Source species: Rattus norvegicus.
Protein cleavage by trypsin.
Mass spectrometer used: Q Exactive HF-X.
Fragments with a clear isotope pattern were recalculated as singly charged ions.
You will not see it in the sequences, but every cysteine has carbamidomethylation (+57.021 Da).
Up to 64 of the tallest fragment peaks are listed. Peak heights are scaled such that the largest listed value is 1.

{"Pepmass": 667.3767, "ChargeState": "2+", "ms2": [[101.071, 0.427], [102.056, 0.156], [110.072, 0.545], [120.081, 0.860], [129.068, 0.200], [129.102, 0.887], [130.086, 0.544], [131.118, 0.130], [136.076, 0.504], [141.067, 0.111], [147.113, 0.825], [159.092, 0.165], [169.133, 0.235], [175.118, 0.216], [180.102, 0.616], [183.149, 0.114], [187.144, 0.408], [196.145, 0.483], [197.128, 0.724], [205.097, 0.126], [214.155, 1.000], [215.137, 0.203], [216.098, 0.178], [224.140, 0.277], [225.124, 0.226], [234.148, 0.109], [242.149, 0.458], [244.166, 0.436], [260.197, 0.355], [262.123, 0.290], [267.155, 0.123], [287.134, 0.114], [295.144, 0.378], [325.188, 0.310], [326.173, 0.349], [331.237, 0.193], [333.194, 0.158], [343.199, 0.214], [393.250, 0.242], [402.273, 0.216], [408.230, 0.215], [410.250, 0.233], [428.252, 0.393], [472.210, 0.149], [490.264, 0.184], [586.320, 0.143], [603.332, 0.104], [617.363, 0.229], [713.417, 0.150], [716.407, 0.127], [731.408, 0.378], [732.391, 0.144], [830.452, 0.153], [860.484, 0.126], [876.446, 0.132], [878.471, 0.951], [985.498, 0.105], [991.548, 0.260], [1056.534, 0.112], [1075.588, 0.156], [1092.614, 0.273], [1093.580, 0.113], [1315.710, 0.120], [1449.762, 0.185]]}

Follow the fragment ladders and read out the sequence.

The precursor sits at m/z 667.3767 with charge 2+, so the neutral mass is 1332.739 Da.

The y ions, taken from the C-terminus, build up from water plus a proton (19.018):
y1 147.113: +128.095 = K
y2 260.197: +113.084 = L/I
y3 331.237: +71.040 = A
y4 402.273: +71.036 = A
y6 617.363: +215.090 = tentatively N + T, or Q + S, order unknown
y7 731.408: +114.045 = N
y8 878.471: +147.063 = F
y9 991.548: +113.077 = L/I
y10 1092.614: +101.066 = T
What is left from the last y ion to MH+: 241.13 = tentatively L/I + Q, order unknown

b series from the N-terminal end, starting value H+ (1.007):
b2 242.149: +241.142 = tentatively L/I + Q, order unknown
b3 343.199: +101.050 = T

From these steps alone: <gap 241.142>TLFN<gap 215.090>AALK. L = Leu or Ile.

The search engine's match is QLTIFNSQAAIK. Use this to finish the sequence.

Gap 241.142 -> QL (241.143)
Gap 215.090 -> SQ (215.091)
Its calculated mass is 1332.740 Da, and the precursor gives 1332.739.

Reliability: firm
Fragment matches:
  101.071 a1
  120.081 imm F
  129.102 y1-H2O
  130.086 y1-NH3
  147.113 y1
  187.144 internal LT-CO
  197.128 internal LT-H2O
  214.155 a2
  215.137 internal LT
  216.098 internal SQ
  224.140 b2-H2O
  225.124 b2-NH3
  242.149 b2
  260.197 y2
  287.134 internal SQA
  325.188 b3-H2O
  326.173 b3-NH3
  331.237 y3
  343.199 b3
  402.273 y4
  586.320 b5-NH3
  617.363 y6
  731.408 y7
  878.471 y8
  985.498 b9-H2O
  991.548 y9
  1056.534 b10-H2O
  1075.588 y10-NH3
  1092.614 y10